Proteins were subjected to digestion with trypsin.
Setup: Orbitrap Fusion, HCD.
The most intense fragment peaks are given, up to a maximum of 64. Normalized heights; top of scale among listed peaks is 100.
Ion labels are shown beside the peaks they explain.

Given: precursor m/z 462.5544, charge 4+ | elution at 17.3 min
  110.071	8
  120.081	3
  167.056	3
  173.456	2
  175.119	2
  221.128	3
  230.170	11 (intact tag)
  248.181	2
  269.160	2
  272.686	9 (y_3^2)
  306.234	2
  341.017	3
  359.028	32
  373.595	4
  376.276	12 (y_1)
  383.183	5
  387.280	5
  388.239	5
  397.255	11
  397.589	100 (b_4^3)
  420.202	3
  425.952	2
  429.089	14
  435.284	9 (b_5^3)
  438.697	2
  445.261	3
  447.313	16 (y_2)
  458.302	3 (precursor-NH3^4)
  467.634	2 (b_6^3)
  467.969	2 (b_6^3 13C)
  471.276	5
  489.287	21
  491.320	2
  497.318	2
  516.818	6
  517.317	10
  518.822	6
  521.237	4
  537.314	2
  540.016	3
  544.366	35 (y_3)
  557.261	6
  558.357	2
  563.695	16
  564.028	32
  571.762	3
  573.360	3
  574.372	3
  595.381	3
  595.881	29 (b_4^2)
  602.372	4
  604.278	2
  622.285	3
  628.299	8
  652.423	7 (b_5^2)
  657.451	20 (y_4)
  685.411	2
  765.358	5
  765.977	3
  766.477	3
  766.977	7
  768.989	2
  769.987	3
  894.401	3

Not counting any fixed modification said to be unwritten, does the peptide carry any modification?
Yes. What should be reported: a TMT 6/10/11-plex tag on the N-terminus, a TMT 6/10/11-plex tag on K1, a TMT 6/10/11-plex tag on K2 and a TMT 6/10/11-plex tag on K8.

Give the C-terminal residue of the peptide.
The residue is lysine (K).

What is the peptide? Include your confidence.
[TMT6plex]-K[TMT6plex]K[TMT6plex]MDIPAK[TMT6plex] 95%
Further peaks fit a co-eluting peptide: [TMT6plex]-TGTITTFEHAHNMR/4 at m/z 461.99, with y_1 at 175.119; b_2 at 388.239; y_3 at 420.202; b_3 at 489.287; y_4 at 557.261; b_4 at 602.372; y_5 at 628.299; y_6 at 765.358; y_7 at 894.401